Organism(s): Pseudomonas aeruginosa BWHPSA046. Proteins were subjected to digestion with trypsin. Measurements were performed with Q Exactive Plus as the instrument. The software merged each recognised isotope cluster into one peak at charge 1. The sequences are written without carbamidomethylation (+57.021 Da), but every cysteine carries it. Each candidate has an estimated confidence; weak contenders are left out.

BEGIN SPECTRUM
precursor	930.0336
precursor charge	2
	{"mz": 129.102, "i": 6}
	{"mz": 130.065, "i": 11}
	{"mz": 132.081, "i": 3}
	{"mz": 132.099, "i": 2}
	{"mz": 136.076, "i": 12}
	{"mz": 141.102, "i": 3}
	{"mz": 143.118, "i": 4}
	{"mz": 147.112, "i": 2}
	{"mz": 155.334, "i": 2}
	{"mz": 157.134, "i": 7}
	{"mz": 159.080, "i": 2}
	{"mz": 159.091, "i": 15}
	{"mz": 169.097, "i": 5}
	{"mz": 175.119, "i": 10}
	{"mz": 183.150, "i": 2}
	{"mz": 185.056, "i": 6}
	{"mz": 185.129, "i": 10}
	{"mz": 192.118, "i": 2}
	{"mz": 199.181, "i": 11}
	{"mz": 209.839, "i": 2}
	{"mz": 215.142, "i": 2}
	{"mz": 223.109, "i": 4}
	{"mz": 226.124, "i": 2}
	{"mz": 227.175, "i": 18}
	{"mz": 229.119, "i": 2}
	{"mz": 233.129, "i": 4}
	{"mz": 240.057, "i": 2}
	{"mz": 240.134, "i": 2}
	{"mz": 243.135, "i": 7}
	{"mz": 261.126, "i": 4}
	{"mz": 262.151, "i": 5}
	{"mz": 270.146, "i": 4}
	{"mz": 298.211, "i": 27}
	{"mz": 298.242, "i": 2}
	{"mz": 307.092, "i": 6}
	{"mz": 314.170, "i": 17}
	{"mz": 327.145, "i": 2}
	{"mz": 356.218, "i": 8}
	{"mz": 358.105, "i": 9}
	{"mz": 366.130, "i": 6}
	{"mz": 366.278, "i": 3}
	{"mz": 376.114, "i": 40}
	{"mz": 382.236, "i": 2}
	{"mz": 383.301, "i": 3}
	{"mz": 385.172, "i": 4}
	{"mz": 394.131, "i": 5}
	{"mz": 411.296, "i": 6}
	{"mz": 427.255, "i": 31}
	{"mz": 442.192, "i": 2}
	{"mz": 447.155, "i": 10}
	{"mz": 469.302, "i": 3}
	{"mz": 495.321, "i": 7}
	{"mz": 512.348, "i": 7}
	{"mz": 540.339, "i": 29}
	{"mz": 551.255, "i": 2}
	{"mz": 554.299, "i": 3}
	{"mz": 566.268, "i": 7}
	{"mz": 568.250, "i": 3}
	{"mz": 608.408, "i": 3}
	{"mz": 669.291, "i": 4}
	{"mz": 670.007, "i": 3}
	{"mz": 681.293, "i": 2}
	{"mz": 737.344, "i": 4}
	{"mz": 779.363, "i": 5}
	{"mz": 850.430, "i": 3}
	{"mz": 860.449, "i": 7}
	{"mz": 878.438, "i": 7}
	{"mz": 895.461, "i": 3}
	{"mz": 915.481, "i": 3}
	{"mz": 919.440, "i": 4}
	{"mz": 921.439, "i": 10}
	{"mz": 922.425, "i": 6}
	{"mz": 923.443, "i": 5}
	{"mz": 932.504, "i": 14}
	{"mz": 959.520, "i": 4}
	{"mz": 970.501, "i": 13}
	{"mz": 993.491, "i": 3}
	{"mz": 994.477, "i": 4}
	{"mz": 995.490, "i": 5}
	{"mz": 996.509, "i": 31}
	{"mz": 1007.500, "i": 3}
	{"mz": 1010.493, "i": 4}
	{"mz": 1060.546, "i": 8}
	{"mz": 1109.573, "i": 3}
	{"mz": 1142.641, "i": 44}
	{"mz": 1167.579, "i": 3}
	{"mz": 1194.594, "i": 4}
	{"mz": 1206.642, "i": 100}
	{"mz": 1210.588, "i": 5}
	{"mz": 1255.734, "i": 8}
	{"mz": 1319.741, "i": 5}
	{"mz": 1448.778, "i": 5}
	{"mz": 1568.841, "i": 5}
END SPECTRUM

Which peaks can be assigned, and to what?
y1 +K at 147.112 | y8 at 996.509 | y10 +PL at 1206.642 | y12 +EL at 1448.778 | b2 +LI at 227.175 | b3 +A at 298.211 | b4 +L at 411.296 | b5 +E at 540.339 | y1-18 at 129.102 | y8-64 at 932.504 | y10-64 at 1142.641 | y11-64 at 1255.734 | a2 at 199.181 | a4 at 383.301 | internal-ALE at 314.170 | internal-LEL at 356.218 | internal-IALE at 427.255 | immonium Y at 136.076

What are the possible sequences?
LIALELPLPTYEM(ox)VLK - 99%

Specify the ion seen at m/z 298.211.
m/z 298.211 is due to b3, that is, the first 3 residues (LIA), charge 1+.